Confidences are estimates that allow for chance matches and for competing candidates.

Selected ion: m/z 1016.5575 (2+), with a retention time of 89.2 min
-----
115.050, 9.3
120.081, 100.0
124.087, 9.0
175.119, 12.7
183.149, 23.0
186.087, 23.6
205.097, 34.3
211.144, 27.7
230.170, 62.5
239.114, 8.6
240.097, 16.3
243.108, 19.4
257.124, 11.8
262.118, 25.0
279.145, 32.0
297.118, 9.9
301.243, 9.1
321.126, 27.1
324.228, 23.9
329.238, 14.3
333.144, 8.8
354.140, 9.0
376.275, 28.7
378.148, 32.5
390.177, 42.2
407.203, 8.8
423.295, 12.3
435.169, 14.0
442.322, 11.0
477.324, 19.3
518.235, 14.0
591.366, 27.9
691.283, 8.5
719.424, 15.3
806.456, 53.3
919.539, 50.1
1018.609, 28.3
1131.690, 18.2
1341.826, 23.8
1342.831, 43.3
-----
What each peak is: 376.28 y1 +K(tmt) | 477.32 y2 +T | 591.37 y3 +N | 719.42 y4 +Q | 806.46 y5 +S | 919.54 y6 +L | 1018.61 y7 +V | 1131.69 y8 +L | 1341.83 y10 +PI | 321.13 b2 +(ac)-MF | 378.15 b3 +G | 435.17 b4 +G | 691.28 b6 +QQ | 115.05 GG internal | 183.15 PI-28 internal | 186.09 GQ internal | 205.10 FG internal | 211.14 PI internal | 243.11 QN internal | 257.12 QQ internal | 262.12 FGG internal | 324.23 PIL internal | 390.18 FGGQ internal | 423.30 PILV internal | 120.08 immonium F | 230.17 whole tag
Match: (ac)-MFGGQQPILVLSQNTK(tmt) (prob. 0.99)
Modifications: acetylation on the N-terminus and a TMT 6/10/11-plex tag on K16
Chemical formula: C88[13C]4H151N22[15N]O26S
Share of listed intensity explained: 79%
Order not shown by the fragments: M1-F2, P7-I8

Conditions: The material is from Drosophila melanogaster. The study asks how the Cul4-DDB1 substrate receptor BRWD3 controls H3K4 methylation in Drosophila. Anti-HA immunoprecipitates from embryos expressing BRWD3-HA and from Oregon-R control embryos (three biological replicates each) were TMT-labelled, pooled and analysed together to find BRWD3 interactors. Sample details: material: embryos; time: 18-24 h after egg laying; extract: anti-HA immunoprecipitation; mixed conditions: BRWD3-HA IP and Oregon-R control IP, 3 replicates each. Proteolysis was carried out with trypsin. Fragment spectra were generated by HCD and measured on Orbitrap Fusion.